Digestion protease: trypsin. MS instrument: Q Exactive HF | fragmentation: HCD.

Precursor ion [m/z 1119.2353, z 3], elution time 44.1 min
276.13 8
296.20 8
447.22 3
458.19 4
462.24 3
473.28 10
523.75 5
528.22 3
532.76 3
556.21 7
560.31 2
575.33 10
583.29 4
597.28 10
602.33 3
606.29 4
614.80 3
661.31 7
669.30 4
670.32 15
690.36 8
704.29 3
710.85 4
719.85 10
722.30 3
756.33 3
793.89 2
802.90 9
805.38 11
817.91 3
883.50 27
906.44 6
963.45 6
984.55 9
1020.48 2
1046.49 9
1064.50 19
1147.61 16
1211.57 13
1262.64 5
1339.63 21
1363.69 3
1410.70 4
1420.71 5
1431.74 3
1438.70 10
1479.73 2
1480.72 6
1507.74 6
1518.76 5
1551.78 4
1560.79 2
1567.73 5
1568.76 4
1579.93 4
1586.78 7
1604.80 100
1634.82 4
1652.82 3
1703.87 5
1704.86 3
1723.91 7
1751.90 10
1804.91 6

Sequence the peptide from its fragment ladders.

With m/z 1119.2353 and charge 3+, the precursor has a neutral mass of 3354.684 Da.

y-ion ladder, read starting at the C-terminus, from H2O plus a proton (19.018):
y? 473.28: +454.26 = a gap of unknown composition
y? 602.33: +129.05 = E
y? 883.50: +281.17 = a gap of unknown composition
y? 984.55: +101.05 = T
y? 1147.61: +163.06 = Y
y? 1262.64: +115.03 = D
y? 1363.69: +101.05 = T
y? 1420.71: +57.02 = G
y? 1507.74: +87.03 = S
y? 1604.80: +97.06 = P
y? 1703.87: +99.07 = V
y? 1804.91: +101.04 = T
MH+ minus the last y ion: 1550.78 = a gap of unknown composition

b fragments, read from the N-terminus, starting with one proton (1.007):
b? 462.24: +461.23 = a gap of unknown composition
b? 575.33: +113.09 = L/I
b? 690.36: +115.03 = D
b? 805.38: +115.02 = D
b? 906.44: +101.06 = T
b? 963.45: +57.01 = G
b? 1064.50: +101.05 = T
b? 1211.57: +147.07 = F
b? 1339.63: +128.06 = Q
b? 1438.70: +99.07 = V
b? 1551.78: +113.08 = L/I
b? 1652.82: +101.04 = T
b? 1751.90: +99.08 = V

Sequence with mass gaps: (461.23 Da)LDDTGTFQVLTVPSGTDYT(281.17 Da)E(454.26 Da). I and L are not distinguished.

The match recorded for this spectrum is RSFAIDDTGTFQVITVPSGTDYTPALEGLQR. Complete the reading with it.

RSFA accounts for the 461.23 gap (calc. 461.239).
PAL accounts for the 281.17 gap (calc. 281.174).
GLQR accounts for the 454.26 gap (calc. 454.265).
Its calculated mass is 3354.673 Da, and the precursor gives 3354.684.

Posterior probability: 99%
Labelled peaks:
276.13	int. FQ
447.22	int. FAID
458.19	int. PSGTD
462.24	b4
473.28	y4
523.75	b10-18(2+)
532.76	b10(2+)
575.33	b5
597.28	b11-18(2+)
602.33	y5
606.29	b11(2+)
661.31	b12-18(2+)
670.32	b12(2+)
690.36	b6
719.85	b13(2+)
793.89	y15-18(2+)
802.90	y15(2+)
805.38	b7
817.91	b15-18(2+)
883.50	y8
906.44	b8
963.45	b9
984.55	y9
1046.49	b10-18
1064.50	b10
1147.61	y10
1211.57	b11
1262.64	y11
1339.63	b12
1363.69	y12
1410.70	a13
1420.71	y13
1438.70	b13
1507.74	y14
1551.78	b14
1586.78	y15-18
1604.80	y15
1634.82	b15-18
1652.82	b15
1703.87	y16
1723.91	a16
1751.90	b16
1804.91	y17